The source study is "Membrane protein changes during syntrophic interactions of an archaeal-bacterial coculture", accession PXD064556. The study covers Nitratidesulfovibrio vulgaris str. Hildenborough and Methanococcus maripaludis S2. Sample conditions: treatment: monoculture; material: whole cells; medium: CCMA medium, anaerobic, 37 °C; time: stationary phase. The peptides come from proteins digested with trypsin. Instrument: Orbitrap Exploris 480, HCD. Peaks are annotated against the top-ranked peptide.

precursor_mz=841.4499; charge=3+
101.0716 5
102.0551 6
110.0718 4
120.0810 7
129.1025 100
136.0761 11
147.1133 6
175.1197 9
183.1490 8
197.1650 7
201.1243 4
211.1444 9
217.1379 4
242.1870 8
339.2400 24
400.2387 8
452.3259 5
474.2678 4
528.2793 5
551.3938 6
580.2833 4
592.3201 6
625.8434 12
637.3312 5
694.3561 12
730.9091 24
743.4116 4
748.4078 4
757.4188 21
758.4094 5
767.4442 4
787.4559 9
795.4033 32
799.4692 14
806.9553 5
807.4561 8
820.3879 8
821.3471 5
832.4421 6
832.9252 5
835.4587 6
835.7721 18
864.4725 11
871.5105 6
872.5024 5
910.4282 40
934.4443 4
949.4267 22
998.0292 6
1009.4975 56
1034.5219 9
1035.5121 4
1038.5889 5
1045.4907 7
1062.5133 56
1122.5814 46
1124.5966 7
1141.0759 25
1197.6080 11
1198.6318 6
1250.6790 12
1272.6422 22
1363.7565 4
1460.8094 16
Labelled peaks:
| m/z | ion |
|---|---|
| 175.12 | y1 |
| 474.27 | y4 |
| 637.33 | y5 |
| 694.36 | y6 |
| 795.40 | y7 |
| 910.43 | y8 |
| 1009.50 | y9 |
| 1122.58 | y10 |
| 1250.68 | y11 |
| 625.84 | y11(2+) |
| 1363.76 | y12 |
| 1460.81 | y13 |
| 730.91 | y13(2+) |
| 787.46 | y14(2+) |
| 998.03 | y17(2+) |
| 1141.08 | y20(2+) |
| 1197.61 | y21(2+) |
| 242.19 | b2 |
| 528.28 | b5 |
| 820.39 | b7 |
| 949.43 | b8 |
| 1062.51 | b9 |
| 580.28 | b10(2+) |
| 1272.64 | b11 |
| 757.42 | b13(2+) |
| 806.96 | b14(2+) |
| 864.47 | b15(2+) |
| 1045.49 | b9-NH3 |
| 748.41 | b13-H2O(2+) |
| 1034.52 | a9 |
| 835.77 | parent-NH3(3+) |
| 183.15 | internal IP-CO |
| 211.14 | internal IP |
| 339.24 | internal PLK |
| 452.33 | internal IPLK |
| 551.39 | internal PLKIV |
| 102.06 | immonium E |
| 136.08 | immonium Y |
| 807.46 | b14(2+) 13C |
Rank 1: KIGNDYEEIPLKIVDTGYGIER
Probability correct: 0.99
Close rivals: nothing close
Formula: C113H180N28O37
Theoretical neutral mass: 2521.3064 Da
Precursor error: +8.5 ppm
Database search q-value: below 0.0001
From protein: Alanine--tRNA ligase (alaS, P61710)
Precursor neutral mass: 2521.328 Da
Residues whose order the peaks leave open: G3-D5, Y6-E7, G19-E21